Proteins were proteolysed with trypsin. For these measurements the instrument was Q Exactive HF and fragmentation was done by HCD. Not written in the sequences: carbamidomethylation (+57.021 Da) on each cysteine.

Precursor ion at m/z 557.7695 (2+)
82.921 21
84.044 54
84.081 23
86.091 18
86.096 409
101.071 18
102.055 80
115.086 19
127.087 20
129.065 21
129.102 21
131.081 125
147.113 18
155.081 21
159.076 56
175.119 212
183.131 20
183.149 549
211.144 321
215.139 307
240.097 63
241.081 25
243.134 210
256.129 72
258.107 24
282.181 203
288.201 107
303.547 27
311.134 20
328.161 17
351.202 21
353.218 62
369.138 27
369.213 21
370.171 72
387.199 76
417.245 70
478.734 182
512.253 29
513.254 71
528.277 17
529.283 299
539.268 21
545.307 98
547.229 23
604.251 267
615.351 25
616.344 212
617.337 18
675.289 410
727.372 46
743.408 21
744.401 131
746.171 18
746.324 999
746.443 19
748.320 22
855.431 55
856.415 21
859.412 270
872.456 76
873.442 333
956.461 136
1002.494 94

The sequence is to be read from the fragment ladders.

The precursor appears at m/z 557.7695 with charge 2+; its neutral mass is 1113.524 Da.

Reading the y ions from the C-terminus, with water plus a proton (19.018) as the start:
y1 175.119: +156.101 = R
y3 387.199: +212.080 = possibly D + P (order not shown)
y4 547.229: +160.030 = C(+57.02)
y5 604.251: +57.022 = G
y6 675.289: +71.038 = A
y7 746.324: +71.035 = A
y8 859.412: +113.088 = L/I
y9 956.461: +97.049 = P
Mass difference, last y ion to MH+: 158.07 = possibly A + S, or G + T (order not shown)

b series, N-terminal end first, starting from the mass of a proton (1.007):
b2 159.076: +158.069 = possibly A + S, or G + T (order not shown)
b3 256.129: +97.053 = P
b4 369.213: +113.084 = L/I

Partial sequence: {158.069}PLAAGC{212.080}R. I and L are not distinguished.

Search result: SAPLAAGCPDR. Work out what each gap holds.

SA weighs 158.069, for the gap of 158.069.
PD weighs 212.080, for the gap of 212.080.
Total: 1113.524 Da calculated, 1113.524 Da from the precursor.

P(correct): 99%
Fragment assignments:
y7 746.32
int PL-CO 183.15
y6 675.29
imm L/I 86.10
int PL 211.14
y8 859.41
y5 604.25
y1 175.12
int APL 282.18
y9++ 478.73
y9 956.46
a2 131.08
y3 387.20
y3-NH3 370.17
b3 256.13
int APLA 353.22
b2 159.08
y4 547.23
b4-H2O 351.20
int AG 129.07
b4 369.21
int AG-CO 101.07